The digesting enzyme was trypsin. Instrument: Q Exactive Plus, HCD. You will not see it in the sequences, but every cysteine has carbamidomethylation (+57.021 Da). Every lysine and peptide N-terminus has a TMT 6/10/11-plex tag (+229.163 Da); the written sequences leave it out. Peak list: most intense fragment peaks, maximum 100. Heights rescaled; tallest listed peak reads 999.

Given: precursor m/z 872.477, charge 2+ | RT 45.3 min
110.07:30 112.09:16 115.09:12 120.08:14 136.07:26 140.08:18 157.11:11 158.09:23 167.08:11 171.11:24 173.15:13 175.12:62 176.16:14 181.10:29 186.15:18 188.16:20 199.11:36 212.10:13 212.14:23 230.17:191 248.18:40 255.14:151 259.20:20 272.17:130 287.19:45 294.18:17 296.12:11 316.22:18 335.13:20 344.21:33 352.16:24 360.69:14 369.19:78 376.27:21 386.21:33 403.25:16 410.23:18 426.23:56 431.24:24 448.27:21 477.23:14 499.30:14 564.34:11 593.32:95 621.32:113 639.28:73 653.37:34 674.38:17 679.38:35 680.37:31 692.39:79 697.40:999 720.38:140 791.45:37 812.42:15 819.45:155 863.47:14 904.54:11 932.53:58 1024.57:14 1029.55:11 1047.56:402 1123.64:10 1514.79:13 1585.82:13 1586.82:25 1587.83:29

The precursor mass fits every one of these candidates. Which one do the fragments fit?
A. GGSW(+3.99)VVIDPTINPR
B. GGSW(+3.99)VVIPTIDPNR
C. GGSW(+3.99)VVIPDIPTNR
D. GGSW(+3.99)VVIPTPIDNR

Chosen: A (GGSW(+3.99)VVIDPTINPR).

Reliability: high
Ions assigned: 112.09: immonium R-NH3, 157.11: y1-H2O, 158.09: y1-NH3, 171.11: int. PT-CO, 175.12: y1, 181.10: int. PT-H2O, 199.11: int. PT, 212.10: int. NP, 230.17: tag ion, 255.14: y2-NH3, 259.20: a1, 272.17: y2, 287.19: b1, 316.22: a2, 335.13: int. GSW(+3.99), 344.21: b2, 369.19: y3-NH3, 386.21: y3, 403.25: a3, 426.23: int. PTIN, 431.24: b3, 499.30: y4, 593.32: a4, 621.32: b4, 679.38: y6-H2O, 680.37: y6-NH3, 692.39: a5, 697.40: y6, 720.38: b5, 791.45: a6, 812.42: y7, 819.45: b6, 863.47: p-H2O++, 904.54: a7, 932.53: b7, 1024.57: y9, 1029.55: b8-H2O, 1047.56: b8, 1123.64: y10